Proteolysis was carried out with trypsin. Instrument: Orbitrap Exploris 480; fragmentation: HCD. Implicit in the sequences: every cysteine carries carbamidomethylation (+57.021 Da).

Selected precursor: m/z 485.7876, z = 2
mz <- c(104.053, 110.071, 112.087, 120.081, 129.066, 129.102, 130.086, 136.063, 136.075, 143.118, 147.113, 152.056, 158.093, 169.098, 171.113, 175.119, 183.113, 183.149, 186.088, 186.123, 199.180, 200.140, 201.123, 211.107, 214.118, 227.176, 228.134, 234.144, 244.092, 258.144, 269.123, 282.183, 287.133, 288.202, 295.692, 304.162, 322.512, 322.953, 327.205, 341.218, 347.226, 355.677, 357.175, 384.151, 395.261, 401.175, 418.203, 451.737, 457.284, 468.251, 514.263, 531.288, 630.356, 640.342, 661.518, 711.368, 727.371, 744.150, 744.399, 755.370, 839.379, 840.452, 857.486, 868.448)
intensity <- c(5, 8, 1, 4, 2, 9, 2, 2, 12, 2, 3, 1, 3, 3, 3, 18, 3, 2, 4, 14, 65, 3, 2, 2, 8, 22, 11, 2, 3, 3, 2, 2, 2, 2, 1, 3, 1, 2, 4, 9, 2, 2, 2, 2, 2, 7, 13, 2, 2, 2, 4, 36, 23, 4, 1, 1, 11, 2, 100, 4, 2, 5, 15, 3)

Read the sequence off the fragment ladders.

With m/z 485.7876 and charge 2+, the precursor has a neutral mass of 969.561 Da.

y ions read from the C-terminal end; the starting point is water plus a proton (19.018):
y1 175.119: +156.101 = R
y2 304.162: +129.043 = E
y3 418.203: +114.041 = N
y4 531.288: +113.085 = L/I
y5 630.356: +99.068 = V
y6 744.399: +114.043 = N
y7 857.486: +113.087 = L/I
From the last y ion to the whole peptide (MH+): 113.08 = L/I

Here is the b series, read from the N-terminus and starting from a proton (1.007):
b2 227.176: +226.169 = tentatively L/I + L/I
b3 341.218: +114.042 = N

LLNVLNER matches; calculated mass 969.561 Da. The ladders do not distinguish L from I.

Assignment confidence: almost certain
Peak identities: Imm-R-17 = 112.087, y1-17 = 158.093, y1 = 175.119, internal NV-28 = 186.123, a2 = 199.180, internal LN-28 = 200.140, internal NV = 214.118, b2 = 227.176, internal LN = 228.134, internal NE = 244.092, y2-17 = 287.133, y2 = 304.162, internal LNV = 327.205, b3 = 341.218, internal LNE = 357.175, y3-17 = 401.175, y3 = 418.203, y4-17 = 514.263, y4 = 531.288, y5 = 630.356, y6-17 = 727.371, y6 = 744.399, y7-17 = 840.452, y7 = 857.486